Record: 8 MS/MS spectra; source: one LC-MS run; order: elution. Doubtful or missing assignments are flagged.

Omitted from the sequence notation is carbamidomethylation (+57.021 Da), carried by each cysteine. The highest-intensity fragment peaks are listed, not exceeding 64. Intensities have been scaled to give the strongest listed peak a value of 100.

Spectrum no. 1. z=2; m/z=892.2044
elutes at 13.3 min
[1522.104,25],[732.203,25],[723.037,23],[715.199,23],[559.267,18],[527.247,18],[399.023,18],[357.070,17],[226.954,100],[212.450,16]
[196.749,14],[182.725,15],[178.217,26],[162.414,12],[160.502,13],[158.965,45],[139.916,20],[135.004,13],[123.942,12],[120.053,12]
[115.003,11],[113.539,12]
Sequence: unidentified

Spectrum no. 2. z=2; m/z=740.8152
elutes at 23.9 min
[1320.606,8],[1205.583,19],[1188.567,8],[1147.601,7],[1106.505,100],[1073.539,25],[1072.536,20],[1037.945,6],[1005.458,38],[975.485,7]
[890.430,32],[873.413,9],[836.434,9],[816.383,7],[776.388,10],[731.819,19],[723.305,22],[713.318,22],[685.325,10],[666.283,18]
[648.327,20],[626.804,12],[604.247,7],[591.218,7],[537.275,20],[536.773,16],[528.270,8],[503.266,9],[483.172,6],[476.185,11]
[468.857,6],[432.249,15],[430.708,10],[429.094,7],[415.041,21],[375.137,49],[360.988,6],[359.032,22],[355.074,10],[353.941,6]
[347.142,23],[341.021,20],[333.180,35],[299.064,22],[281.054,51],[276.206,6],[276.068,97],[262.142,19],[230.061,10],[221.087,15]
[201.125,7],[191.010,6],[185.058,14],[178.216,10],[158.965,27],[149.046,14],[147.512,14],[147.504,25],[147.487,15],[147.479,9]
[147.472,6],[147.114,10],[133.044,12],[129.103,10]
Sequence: CDVTDNQSEVADK (confidence 99%)
Peaks accounted for: 129.103 y1-H2O, 133.044 a1, 147.114 y1, 201.125 int. VT, 262.142 y2, 276.068 b2, 333.180 y3, 347.142 a3, 375.137 b3, 432.249 y4, 476.185 b4, 591.218 b5, 648.327 y6, 731.819 precursor-H2O(2+), 776.388 y7, 890.430 y8, 1005.458 y9, 1106.505 y10, 1205.583 y11, 1320.606 y12

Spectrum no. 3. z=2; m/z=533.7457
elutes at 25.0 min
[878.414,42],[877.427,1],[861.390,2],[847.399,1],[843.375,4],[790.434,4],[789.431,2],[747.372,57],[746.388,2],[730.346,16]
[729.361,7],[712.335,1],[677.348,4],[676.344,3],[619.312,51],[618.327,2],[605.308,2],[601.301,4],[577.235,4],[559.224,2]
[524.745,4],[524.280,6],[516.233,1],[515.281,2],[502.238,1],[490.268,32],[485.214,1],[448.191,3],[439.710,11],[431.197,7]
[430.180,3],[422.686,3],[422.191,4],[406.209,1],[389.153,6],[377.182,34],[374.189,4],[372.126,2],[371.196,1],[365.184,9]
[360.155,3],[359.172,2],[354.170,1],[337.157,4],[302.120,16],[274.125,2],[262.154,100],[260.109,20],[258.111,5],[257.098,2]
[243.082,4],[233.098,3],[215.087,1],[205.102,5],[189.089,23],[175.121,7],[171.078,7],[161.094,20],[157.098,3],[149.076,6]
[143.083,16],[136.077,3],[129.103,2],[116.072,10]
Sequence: unassigned

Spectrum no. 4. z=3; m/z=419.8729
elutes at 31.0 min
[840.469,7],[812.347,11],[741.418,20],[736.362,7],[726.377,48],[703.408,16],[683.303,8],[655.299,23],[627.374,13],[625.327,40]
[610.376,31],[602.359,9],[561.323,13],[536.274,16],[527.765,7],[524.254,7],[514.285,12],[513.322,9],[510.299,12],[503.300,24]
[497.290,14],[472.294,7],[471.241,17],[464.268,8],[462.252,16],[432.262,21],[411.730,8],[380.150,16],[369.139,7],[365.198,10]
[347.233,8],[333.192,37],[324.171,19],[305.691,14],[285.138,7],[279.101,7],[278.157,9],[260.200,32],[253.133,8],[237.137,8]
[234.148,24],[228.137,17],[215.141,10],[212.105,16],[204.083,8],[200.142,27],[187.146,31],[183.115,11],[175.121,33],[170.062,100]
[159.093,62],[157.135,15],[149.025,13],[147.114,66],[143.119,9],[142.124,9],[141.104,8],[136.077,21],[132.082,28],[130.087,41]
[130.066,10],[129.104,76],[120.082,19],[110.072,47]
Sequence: WCAHTNVELK (confidence 99%)
Peaks accounted for: 110.072 imm H, 129.104 y1-H2O, 130.087 y1-NH3, 147.114 y1, 159.093 imm W, 260.200 y2, 369.139 int. CAH, 411.730 y7-H2O(2+), 527.765 y9-NH3(2+), 536.274 y9(2+), 602.359 y5, 703.408 y6, 840.469 y7
Further peaks fit a co-eluting peptide: SVHFPGQAVGTR/3 at m/z 419.22, with 175.121 y1, 324.171 b3, 333.192 y3, 432.262 y4, 471.241 b4, 503.300 y5

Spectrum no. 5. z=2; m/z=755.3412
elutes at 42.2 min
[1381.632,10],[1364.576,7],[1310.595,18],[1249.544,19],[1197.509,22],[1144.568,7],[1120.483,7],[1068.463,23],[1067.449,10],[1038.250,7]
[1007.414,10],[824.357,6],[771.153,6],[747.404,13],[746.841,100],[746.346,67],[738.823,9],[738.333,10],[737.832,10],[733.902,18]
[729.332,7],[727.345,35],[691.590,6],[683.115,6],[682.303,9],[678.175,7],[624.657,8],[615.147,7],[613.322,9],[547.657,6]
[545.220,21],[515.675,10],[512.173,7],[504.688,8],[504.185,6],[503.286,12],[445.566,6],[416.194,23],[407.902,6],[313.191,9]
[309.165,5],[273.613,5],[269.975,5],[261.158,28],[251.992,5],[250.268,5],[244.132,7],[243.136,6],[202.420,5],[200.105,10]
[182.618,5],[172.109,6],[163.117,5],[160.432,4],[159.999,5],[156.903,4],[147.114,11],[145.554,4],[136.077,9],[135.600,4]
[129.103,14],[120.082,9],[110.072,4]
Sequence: not identified

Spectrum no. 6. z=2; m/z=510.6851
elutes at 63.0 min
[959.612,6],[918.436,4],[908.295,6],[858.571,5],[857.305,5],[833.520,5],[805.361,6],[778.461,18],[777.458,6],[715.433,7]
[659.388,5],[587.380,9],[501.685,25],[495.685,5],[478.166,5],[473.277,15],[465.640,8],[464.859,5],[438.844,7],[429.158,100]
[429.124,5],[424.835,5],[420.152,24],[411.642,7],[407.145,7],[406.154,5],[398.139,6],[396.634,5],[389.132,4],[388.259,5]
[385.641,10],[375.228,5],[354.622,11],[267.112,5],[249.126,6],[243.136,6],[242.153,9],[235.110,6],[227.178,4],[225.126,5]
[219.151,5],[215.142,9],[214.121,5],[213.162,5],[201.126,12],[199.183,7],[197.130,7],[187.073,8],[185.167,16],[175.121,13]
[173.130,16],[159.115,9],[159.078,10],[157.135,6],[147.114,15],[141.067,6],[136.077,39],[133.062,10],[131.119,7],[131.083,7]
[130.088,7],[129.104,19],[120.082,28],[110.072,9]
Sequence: unassigned

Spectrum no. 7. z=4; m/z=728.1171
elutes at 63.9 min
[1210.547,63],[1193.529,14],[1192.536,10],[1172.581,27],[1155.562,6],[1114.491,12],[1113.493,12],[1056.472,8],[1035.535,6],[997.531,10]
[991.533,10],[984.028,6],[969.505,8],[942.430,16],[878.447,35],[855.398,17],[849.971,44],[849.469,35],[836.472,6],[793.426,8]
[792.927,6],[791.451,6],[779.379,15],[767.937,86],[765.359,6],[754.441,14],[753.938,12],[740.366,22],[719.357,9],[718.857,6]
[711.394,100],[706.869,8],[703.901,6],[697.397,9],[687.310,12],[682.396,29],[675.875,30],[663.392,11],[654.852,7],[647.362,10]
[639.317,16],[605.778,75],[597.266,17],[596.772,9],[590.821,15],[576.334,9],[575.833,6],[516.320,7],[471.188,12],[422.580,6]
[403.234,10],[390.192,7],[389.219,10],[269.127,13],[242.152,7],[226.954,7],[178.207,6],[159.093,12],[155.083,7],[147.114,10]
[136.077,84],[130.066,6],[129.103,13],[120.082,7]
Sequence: no reliable match

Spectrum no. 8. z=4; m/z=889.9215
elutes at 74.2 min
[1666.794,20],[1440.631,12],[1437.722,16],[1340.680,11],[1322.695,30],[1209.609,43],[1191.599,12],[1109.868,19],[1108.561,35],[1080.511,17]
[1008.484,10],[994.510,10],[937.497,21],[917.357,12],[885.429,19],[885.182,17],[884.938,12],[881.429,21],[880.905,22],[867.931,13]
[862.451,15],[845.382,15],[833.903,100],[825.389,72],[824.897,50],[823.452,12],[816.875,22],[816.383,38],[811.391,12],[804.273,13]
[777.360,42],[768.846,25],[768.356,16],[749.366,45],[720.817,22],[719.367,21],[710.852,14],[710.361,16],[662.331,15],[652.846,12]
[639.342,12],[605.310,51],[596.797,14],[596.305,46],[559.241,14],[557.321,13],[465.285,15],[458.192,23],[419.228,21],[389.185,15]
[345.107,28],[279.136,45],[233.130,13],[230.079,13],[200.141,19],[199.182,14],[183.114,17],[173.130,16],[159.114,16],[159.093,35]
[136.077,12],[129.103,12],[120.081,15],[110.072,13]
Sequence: none found

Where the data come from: In terms of species, the sample is from Homo sapiens. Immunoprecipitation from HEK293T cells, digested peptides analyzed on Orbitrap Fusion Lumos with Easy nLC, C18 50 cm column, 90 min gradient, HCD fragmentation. Sample conditions: strain: HEK293T; material: cells. enzyme=trypsin. Data acquired on Orbitrap Fusion Lumos.